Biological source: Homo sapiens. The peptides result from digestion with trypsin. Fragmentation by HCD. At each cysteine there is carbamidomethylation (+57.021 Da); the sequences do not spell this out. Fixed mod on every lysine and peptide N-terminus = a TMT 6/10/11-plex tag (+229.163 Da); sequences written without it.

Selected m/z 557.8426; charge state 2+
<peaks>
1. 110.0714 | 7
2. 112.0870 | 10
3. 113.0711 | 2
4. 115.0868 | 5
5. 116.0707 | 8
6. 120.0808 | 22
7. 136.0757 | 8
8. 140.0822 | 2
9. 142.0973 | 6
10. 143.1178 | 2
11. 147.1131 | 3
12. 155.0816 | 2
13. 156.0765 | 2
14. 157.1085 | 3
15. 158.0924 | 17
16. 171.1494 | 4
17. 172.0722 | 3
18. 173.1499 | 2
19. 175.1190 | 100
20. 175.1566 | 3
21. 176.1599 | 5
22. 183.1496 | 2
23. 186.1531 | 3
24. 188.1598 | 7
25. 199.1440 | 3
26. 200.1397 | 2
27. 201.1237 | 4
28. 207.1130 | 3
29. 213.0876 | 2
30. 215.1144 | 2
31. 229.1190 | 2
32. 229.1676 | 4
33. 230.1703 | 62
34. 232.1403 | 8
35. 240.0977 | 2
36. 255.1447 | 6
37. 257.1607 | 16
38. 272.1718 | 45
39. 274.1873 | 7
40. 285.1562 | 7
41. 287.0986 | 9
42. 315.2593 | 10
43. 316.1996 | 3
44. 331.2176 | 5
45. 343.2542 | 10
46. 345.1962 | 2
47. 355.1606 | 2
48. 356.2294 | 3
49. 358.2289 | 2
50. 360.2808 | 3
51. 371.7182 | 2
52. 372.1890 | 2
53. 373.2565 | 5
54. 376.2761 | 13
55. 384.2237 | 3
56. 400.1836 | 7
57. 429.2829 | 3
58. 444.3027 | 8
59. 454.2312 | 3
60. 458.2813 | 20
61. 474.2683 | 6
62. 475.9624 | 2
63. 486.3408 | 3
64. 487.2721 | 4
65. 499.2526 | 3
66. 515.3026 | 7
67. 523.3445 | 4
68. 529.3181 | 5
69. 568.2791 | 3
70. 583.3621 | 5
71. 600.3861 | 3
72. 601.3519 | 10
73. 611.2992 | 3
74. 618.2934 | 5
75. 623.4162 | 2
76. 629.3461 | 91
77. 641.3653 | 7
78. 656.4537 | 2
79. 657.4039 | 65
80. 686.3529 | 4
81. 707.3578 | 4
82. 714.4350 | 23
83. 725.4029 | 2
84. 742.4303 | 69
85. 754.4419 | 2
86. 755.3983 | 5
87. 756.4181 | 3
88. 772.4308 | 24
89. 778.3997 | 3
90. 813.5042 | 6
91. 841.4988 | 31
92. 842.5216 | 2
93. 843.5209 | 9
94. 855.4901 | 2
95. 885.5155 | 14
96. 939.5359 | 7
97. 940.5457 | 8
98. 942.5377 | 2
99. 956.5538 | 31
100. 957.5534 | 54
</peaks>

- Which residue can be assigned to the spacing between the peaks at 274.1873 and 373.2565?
  Gap 99.0692: valine (V), residue mass 99.0684.

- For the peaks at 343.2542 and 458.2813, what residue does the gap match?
  Here the gap is 115.0271, a match for aspartate (D) with its residue mass of 115.0269.

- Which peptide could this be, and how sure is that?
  {"IDGNLVVR": 0.99}

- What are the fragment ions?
    112.09 imm. R-NH3
  157.11 y1-H2O
  158.09 y1-NH3
  171.15 internal-VV-CO
  172.07 internal-GN
  175.12 y1
  199.14 internal-VV
  230.17 whole tag
  257.16 y2-NH3
  274.19 y2
  285.16 internal-GNL
  287.10 internal-DGN
  315.26 a1
  343.25 b1
  356.23 y3-NH3
  373.26 y3
  384.22 internal-GNLV
  400.18 internal-DGNL
  458.28 b2
  486.34 y4
  515.30 b3
  583.36 y5-NH3
  600.39 y5
  601.35 a4
  629.35 b4
  657.40 y6
  714.44 a5
  725.40 b5-NH3
  742.43 b5
  755.40 y7-NH3
  772.43 y7
  813.50 a6
  841.50 b6